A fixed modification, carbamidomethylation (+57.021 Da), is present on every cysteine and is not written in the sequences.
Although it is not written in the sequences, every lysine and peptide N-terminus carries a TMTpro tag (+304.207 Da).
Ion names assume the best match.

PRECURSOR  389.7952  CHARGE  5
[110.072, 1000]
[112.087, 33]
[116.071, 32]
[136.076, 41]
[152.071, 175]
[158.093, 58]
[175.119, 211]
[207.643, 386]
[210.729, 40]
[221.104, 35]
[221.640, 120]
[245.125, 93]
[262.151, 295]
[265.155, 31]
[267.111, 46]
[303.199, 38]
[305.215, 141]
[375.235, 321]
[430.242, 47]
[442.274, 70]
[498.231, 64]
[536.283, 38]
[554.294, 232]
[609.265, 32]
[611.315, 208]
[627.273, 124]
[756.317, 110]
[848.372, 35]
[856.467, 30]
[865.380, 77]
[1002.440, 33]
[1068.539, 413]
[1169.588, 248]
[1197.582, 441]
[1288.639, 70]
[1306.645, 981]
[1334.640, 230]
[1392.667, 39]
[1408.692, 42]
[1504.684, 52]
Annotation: none
Proposed peptide: no confident match

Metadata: The sample is from Python bivittatus. The proteins underwent trypsin digestion. The experiment used Q Exactive HF-X as its mass spectrometer. Charge deconvolution was applied to those fragments whose charge was readable.